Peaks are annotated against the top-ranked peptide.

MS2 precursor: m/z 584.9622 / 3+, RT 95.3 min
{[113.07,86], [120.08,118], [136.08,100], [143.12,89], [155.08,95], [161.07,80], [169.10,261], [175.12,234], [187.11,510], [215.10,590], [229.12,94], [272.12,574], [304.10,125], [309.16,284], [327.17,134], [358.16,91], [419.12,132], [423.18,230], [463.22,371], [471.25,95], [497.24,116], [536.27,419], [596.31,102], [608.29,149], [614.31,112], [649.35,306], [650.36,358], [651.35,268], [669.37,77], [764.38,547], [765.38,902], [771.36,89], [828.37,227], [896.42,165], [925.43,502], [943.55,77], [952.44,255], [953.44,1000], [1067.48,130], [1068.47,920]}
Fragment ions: 136.08 (imm Y), 463.22 (y9++), 497.24 (b5-H2O), 596.31 (b6-H2O), 608.29 (y6), 614.31 (b6), 771.36 (y7), 828.37 (y8), 925.43 (y9)
Rank 1: EANSIVITPGYGLC[Methylthio]AAK [very likely, 90%]
Modified residues: methylthio (MMTS) blocking on C14
Chemical formula: C76H125N19O24S2
Calculated mass: 1751.8586 Da
Bond coverage: 5 of 16
Source protein: proton-translocating NAD(P)(+) transhydrogenase (Nnt, A0A8I6A0P0)
Stretches of unproven order: E1-V6, I7-T8, G12-K17
Probably co-isolated: VDGMDILC[Methylthio]VR (2+), giving 175.12 (y1), 215.10 (b2), 272.12 (b3), 423.18 (y3), 536.27 (y4), 649.35 (y5), 764.38 (y6), 952.44 (y8)

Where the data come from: Species of origin: Rattus norvegicus. Liver powder solubilised in 1% SDS, reduced with TCEP, alkylated with MMTS, SP4 cleanup, Lys-C/trypsin digestion, C18 desalting; 50 cm C18 nanoLC, 120 min gradient, Orbitrap Exploris 480 DDA with FAIMS (-40/-60 V). The sample: strain: BXH6 recombinant inbred; material: liver; genotype: Tuft1 nonsense mutant. The protease here was trypsin. Fragment spectra were generated by HCD and measured on Orbitrap Exploris 480.